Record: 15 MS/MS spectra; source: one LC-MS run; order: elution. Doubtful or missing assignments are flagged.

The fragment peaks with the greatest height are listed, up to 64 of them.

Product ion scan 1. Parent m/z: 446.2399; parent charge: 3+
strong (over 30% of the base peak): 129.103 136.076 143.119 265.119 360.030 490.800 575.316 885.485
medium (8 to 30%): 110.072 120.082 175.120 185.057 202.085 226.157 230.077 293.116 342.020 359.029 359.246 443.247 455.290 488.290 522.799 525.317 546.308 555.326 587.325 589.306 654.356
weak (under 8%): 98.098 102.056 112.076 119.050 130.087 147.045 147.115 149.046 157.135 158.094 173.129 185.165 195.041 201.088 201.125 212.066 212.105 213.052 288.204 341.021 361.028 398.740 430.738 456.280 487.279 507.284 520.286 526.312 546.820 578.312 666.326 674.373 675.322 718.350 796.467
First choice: YEALK[Methyl]EPM[Oxidation]VAR
How sure: 75%
Also possible: YEALK[Methyl]EP[Oxidation]MVAR (10%)
Assigned peaks for the first candidate: 136.076 Y immonium, 490.800 y9-CH4SO++, 265.119 a2+, 522.799 y9++, 175.120 y1+, 525.317 y5-CH4SO+, 587.325 y10++, 589.306 y5+, 293.116 b2+, 654.356 y6-CH4SO+, 102.056 E immonium, 430.738 y7++, 578.312 y10-H2O++, 456.280 int(EALK[Methyl]), 487.279 y8++, 398.740 y7-CH4SO++, 718.350 y6+, 796.467 y7-CH4SO+, 158.094 y1-NH3+

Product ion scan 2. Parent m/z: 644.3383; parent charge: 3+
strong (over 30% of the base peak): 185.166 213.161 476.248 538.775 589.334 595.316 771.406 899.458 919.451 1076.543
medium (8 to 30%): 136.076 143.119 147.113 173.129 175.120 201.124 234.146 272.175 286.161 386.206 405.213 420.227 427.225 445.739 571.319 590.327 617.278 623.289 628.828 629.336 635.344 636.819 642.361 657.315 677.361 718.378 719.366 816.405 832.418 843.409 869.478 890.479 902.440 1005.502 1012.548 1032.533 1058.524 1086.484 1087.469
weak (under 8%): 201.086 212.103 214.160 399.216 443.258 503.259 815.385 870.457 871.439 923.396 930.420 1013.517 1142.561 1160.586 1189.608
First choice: K[Methyl]ATQQAEQLSNELATER
How sure: 90%
Assigned peaks: 919.451 y8+, 899.458 b8+, 589.334 y5+, 476.248 y4+, 771.406 b7+, 832.418 y7+, 175.120 y1+, 642.361 b6+, 571.319 b5+, 718.378 y6+, 1032.533 y9+, 405.213 y3+, 1012.548 b9+, 386.206 b7++, 636.819 y11-NH3++, 719.366 b13-H2O++, 286.161 b5++, 1160.586 y10+, 443.258 b4+, 1142.561 y10-H2O+, 815.385 y7-NH3+

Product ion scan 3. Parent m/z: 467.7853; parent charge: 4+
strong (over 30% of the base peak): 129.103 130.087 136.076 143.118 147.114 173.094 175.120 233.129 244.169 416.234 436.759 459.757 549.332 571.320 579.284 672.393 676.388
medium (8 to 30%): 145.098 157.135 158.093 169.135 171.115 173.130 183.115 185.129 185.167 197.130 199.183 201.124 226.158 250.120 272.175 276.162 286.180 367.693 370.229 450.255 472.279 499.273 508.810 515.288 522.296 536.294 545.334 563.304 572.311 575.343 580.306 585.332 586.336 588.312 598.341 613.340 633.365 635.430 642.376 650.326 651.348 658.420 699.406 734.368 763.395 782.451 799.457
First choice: IGPK[Methyl]KPLPDHVSIVEPK
How sure: 40%
Also possible: IGPKK[Methyl]PLPDHVSIVEPK (40%); IGPKKPLPD[Methyl]HVSIVEPK (5%)
Assigned peaks for the first candidate: 129.103 y1-H2O+, 244.169 y2+, 143.118 a2+, 147.114 y1+, 549.332 b10++, 672.393 y6+, 130.087 y1-NH3+, 642.376 b12++, 633.365 b12-H2O++, 635.430 b6+, 472.279 y4+, 226.158 y2-H2O+, 171.115 b2+, 197.130 b4-NH3++

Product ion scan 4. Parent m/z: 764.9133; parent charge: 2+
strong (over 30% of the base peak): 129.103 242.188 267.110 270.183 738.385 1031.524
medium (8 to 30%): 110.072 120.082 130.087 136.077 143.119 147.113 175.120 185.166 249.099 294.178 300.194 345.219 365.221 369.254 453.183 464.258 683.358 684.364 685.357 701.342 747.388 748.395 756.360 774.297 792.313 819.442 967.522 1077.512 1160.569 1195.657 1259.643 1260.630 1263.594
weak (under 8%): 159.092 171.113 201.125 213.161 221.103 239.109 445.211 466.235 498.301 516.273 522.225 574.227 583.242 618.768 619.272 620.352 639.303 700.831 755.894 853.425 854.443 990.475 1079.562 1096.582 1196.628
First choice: [Carbamidomethyl]-VLVEPDAGAGVAVM[Oxidation]K
How sure: 65%
Assigned peaks: 242.188 a2+, 270.183 b2+, 129.103 a1+, 1031.524 y11+, 369.254 b3+, 967.522 y11-CH4SO+, 147.113 y1+, 1259.643 y13+, 143.119 int(VA-CO), 748.395 y8+, 1160.569 y12+, 464.258 y4+, 130.087 y1-NH3+, 185.166 int(LV-CO), 819.442 y9+, 213.161 int(LV), 620.352 y6+, 498.301 b4+, 516.273 y11++, 171.113 int(VA), 755.894 prec-H2O++

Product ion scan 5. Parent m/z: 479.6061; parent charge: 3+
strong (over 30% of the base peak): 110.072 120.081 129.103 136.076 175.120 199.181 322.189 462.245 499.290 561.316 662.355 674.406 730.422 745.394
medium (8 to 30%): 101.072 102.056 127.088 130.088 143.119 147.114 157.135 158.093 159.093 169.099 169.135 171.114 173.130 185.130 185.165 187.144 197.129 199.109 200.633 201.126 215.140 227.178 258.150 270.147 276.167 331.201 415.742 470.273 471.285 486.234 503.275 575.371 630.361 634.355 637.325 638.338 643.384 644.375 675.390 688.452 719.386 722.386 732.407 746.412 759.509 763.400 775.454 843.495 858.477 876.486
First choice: SK[Dimethyl]SPAYTLVWTR
How sure: 85%
Assigned peaks: 561.316 y4+, 462.245 y3+, 136.076 Y immonium, 175.120 y1+, 499.290 b5+, 745.394 b7-H2O+, 674.406 y5+, 662.355 b6+, 763.400 b7+, 775.454 y6+, 187.144 int(TL-CO), 276.167 y2+, 634.355 a6+, 675.390 y11++, 159.093 W immonium, 215.140 int(TL), 158.093 y1-NH3+, 876.486 b8+, 331.201 b3+, 169.099 int(PA), 197.129 int(TL-H2O), 858.477 b8-H2O+

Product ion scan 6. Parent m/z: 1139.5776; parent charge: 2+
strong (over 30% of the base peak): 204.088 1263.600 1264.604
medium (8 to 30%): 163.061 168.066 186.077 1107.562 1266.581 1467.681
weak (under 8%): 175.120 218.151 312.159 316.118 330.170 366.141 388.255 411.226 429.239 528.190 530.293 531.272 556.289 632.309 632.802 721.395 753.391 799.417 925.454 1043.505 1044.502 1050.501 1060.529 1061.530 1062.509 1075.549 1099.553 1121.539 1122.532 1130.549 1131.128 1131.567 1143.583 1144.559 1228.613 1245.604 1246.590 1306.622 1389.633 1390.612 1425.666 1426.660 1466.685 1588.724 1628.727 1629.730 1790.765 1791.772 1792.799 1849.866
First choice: [Formyl]-SITVTQDEGIRPSTTM[Oxidation]EGLAK
How sure: 35%
Assigned peaks: 411.226 b4-H2O+, 1228.613 b11+, 312.159 b3-H2O+, 218.151 y2+, 330.170 b3+, 753.391 y14++, 388.255 y4+, 429.239 b4+, 1130.549 prec-H2O++, 1050.501 y10+, 1849.866 y17+, 925.454 y17++

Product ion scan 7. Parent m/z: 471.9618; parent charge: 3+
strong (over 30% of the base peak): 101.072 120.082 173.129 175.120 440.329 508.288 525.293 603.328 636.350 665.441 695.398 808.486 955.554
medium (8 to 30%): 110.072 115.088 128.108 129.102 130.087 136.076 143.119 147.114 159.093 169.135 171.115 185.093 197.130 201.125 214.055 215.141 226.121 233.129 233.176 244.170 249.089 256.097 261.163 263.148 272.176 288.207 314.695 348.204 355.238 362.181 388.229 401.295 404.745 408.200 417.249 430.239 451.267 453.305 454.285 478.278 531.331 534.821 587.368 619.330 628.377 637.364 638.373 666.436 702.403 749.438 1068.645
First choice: IK[Methyl]AIPQLQGYLR
How sure: 85%
Assigned peaks: 175.120 y1+, 508.288 y4+, 636.350 y5+, 440.329 b4+, 665.441 b6+, 101.072 Q immonium, 136.076 Y immonium, 619.330 y5-NH3+, 749.438 y6+, 288.207 y2+, 451.267 y3+

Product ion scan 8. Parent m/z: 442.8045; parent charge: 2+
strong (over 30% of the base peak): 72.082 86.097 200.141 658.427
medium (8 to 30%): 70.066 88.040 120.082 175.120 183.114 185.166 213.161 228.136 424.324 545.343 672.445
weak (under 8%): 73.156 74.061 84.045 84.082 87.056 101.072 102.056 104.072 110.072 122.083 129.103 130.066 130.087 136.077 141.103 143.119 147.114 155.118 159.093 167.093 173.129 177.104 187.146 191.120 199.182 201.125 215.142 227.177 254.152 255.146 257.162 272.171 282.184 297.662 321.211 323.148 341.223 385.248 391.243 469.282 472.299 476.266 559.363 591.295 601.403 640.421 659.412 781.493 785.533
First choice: LVAGK[Formyl]LKK
How sure: 25%
Also possible: LVAGKLK[Formyl]K (20%)
Assigned peaks for the first candidate: 86.097 L/I immonium, 72.082 V immonium, 185.166 a2+, 672.445 y6+, 228.136 int(VAG), 213.161 b2+, 84.082 K-NH3 immonium, 129.103 y1-H2O+, 147.114 y1+, 341.223 b4+, 130.087 y1-NH3+, 601.403 y5+

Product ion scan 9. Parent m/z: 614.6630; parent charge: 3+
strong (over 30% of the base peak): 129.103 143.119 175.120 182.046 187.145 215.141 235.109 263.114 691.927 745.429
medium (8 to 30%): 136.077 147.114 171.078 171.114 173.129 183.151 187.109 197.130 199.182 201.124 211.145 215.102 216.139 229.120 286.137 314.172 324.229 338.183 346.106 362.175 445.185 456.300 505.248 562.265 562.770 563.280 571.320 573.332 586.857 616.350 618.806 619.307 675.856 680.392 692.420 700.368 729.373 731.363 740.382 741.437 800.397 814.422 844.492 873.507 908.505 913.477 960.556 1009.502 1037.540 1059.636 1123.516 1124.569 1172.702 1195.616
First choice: unidentified

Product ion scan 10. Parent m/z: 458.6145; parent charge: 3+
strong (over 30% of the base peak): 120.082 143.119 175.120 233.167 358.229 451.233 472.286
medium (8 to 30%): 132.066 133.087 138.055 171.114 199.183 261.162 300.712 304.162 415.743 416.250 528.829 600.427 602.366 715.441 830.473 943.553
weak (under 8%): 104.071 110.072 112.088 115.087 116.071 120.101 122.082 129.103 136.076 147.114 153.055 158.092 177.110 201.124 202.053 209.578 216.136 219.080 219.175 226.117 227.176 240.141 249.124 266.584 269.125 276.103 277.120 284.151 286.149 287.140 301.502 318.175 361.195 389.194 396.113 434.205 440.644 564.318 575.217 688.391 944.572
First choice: GLFIIDDK[Methyl]GILR
How sure: 85%
Assigned peaks: 120.082 F immonium, 143.119 a2+, 358.229 y6++, 175.120 y1+, 472.286 y8++, 233.167 int(LF-CO), 415.743 y7++, 602.366 y10++, 830.473 y7+, 528.829 y9++, 261.162 int(LF), 171.114 b2+, 943.553 y8+, 199.183 int(II-CO), 600.427 y5+, 300.712 y5++, 715.441 y6+, 158.092 y1-NH3+, 112.088 R-NH3 immonium, 227.176 int(II), 318.175 b3+

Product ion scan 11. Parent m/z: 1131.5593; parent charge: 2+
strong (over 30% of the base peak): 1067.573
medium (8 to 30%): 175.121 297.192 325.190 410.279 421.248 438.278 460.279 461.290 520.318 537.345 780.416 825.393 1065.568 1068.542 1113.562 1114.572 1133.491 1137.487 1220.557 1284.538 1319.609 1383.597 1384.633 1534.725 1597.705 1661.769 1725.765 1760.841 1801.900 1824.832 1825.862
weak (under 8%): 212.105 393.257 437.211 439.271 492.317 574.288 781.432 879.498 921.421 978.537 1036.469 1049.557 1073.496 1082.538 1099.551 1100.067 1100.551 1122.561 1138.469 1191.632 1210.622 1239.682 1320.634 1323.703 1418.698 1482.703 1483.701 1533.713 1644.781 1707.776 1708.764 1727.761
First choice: [Carbamidomethyl]-GPLLVQDVVFTDEM[Oxidation]AHFDR
How sure: 65%
Assigned peaks: 325.190 b3+, 438.278 b4+, 1725.765 y14+, 175.121 y1+, 1284.538 y10+, 1383.597 y11+, 297.192 a3+, 1661.769 y14-CH4SO+, 780.416 b7+, 410.279 a4+, 1597.705 y13+, 1824.832 y15+, 1319.609 y11-CH4SO+, 1825.862 b16+, 1534.725 y13-CH4SO+ iso1, 1137.487 y9+, 537.345 b5+, 1760.841 y15-CH4SO+, 212.105 b2+, 1533.713 y13-CH4SO+, 1323.703 b12-H2O+, 1708.764 y14-NH3+, 1099.551 prec-CH4SO++, 1483.701 y12+ iso1, 879.498 b8+, 1482.703 y12+, 1122.561 prec-H2O++, 437.211 y3+, 1707.776 y14-H2O+

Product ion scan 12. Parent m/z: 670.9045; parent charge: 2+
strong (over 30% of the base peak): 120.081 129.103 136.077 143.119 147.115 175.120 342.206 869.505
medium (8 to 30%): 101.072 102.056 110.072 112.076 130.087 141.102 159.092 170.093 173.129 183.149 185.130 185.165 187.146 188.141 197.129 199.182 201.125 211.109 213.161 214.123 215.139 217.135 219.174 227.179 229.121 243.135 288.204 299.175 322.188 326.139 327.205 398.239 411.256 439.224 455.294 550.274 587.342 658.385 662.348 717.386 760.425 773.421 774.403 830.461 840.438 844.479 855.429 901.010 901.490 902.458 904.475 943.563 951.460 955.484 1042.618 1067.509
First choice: [Carbamidomethyl]-LQVLLLTDGVGR
How sure: 40%
Assigned peaks: 143.119 a1+, 175.120 y1+, 943.563 y9+, 299.175 b2+, 101.072 Q immonium, 1042.618 y10+, 398.239 b3+, 830.461 y8+, 717.386 y7+

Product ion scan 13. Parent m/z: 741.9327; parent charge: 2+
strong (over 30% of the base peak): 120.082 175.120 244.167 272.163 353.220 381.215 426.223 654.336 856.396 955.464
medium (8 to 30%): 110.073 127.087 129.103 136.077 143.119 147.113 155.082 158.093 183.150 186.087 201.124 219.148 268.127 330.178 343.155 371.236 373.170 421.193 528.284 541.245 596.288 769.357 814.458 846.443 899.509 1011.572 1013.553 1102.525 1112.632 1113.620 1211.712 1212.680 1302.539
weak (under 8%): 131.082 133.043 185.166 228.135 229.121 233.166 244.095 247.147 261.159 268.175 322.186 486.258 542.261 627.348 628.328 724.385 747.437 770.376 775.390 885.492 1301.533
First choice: unassigned

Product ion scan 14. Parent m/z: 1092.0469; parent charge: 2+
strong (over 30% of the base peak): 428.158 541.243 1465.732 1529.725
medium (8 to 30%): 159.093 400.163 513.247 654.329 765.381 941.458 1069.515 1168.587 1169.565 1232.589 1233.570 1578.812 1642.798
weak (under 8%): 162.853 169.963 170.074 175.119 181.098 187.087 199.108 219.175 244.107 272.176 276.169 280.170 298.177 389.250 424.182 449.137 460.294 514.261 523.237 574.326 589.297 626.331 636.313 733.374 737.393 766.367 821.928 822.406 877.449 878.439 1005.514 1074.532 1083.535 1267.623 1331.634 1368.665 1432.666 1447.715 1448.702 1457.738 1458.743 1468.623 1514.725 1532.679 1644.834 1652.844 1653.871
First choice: SN[Ammonia-loss]GWILPTVYQGM[Oxidation]YNAITR
How sure: 70%
Assigned peaks: 428.158 b4+, 1529.725 y13+, 541.243 b5+, 400.163 a4+, 1232.589 y10+, 159.093 W immonium, 1168.587 y10-CH4SO+, 941.458 y8+, 654.329 b6+, 513.247 a5+, 765.381 y13++, 1642.798 y14+, 1069.515 y9+, 1005.514 y9-CH4SO+, 175.119 y1+, 276.169 y2+, 1331.634 y11+, 737.393 y6+, 821.928 y14++, 636.313 b6-H2O+, 733.374 b7-H2O+, 626.331 a6+, 181.098 int(PT-H2O), 298.177 int(PTV), 199.108 int(PT), 589.297 int(PTVYQ), 574.326 y5+, 1083.535 prec-NH3++, 1432.666 y12+, 244.107 int(GW), 523.237 b5-H2O+, 389.250 y3+, 460.294 y4+

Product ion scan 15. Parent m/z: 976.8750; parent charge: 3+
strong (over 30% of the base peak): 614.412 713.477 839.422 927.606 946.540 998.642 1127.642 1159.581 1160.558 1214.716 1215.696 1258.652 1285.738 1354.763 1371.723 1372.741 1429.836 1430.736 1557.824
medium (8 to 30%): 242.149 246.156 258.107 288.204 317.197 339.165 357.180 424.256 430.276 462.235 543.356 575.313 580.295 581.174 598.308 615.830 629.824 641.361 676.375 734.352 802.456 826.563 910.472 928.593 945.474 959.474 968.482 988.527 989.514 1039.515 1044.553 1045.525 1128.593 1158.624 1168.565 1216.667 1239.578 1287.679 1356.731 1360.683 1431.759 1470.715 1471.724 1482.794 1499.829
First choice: AFLNEK[Dimethyl]AGEGGGVIQGSASEATLVALLAAR
How sure: 80%
Assigned peaks: 1354.763 y14-H2O+, 1258.652 b13+, 1214.716 y12+, 1429.836 y15+, 1371.723 b14+, 1159.581 b12+, 998.642 y10+, 927.606 y9+, 713.477 y7+, 614.412 y6+, 1285.738 y13+, 580.295 b12++, 826.563 y8+, 357.180 int(LNE), 988.527 b9+, 802.456 b7+, 1482.794 b15-NH3+, 317.197 y3+, 629.824 b13++, 246.156 y2+, 1045.525 b10+, 430.276 y4+, 543.356 y5+

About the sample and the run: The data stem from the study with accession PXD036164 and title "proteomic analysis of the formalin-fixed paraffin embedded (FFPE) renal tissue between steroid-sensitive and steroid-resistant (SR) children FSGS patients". The sample was sourced from Homo sapiens. The sample: material: kidney biopsy, formalin-fixed paraffin-embedded; clinical group: focal segmental glomerulosclerosis (children). Protein digestion was performed with trypsin. Setup: Q Exactive HF, HCD.